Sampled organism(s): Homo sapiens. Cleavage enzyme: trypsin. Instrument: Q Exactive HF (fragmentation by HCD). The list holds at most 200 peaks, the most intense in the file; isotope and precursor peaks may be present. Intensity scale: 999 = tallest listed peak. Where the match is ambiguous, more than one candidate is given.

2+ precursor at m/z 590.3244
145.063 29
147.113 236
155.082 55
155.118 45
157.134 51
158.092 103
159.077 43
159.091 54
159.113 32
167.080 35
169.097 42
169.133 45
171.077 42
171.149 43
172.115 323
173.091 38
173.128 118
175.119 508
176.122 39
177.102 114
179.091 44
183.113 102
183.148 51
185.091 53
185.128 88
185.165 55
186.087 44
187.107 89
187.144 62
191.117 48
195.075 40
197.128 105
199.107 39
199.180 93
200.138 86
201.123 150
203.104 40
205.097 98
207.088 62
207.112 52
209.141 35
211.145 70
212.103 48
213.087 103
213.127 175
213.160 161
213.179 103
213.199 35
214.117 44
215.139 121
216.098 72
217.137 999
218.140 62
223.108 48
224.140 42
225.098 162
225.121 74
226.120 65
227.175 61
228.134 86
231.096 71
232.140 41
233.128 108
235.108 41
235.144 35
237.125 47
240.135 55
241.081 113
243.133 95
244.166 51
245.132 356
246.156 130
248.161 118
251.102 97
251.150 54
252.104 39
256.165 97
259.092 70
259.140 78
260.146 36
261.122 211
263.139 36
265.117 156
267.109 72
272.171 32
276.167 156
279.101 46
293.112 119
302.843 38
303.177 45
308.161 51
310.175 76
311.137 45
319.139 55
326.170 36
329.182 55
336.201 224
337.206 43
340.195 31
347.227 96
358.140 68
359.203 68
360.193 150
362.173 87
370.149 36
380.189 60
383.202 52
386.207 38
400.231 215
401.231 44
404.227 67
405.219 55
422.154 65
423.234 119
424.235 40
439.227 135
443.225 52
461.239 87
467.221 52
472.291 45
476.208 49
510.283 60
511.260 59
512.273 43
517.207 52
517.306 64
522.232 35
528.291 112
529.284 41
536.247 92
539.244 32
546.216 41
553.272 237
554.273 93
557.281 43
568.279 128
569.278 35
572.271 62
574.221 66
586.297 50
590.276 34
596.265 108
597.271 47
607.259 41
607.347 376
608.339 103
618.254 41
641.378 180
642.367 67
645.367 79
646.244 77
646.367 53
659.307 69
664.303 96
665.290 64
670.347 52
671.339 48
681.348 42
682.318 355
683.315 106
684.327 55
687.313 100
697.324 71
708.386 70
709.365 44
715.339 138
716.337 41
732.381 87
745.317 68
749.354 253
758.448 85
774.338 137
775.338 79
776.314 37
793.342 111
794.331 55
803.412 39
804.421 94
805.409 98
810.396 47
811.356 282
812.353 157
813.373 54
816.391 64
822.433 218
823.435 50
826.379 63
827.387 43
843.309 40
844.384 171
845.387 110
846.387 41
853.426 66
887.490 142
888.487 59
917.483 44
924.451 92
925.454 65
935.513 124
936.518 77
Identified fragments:
147.113	y1
217.137	a2
218.140	a2+i
245.132	b2
248.161	y2
329.182	INT internal
347.227	y3
360.193	PYV internal
461.239	TPYV internal
510.283	y4
607.347	y5
642.367	a6
670.347	b6
708.386	y6
804.421	y7-H2O
805.409	y7-NH3
816.391	b7-NH3
822.433	y7
823.435	y7+i
935.513	y8
936.518	y8+i
Possible peptides:
1) MLINTPYVTK	0.99
Modified residues: none; Monoisotopic mass: 1178.6369 Da; Mass error: -2.3 ppm; Share of listed intensity explained: 20%; Cleavages seen: 8 of 9; Residues whose order the peaks leave open: M1-L2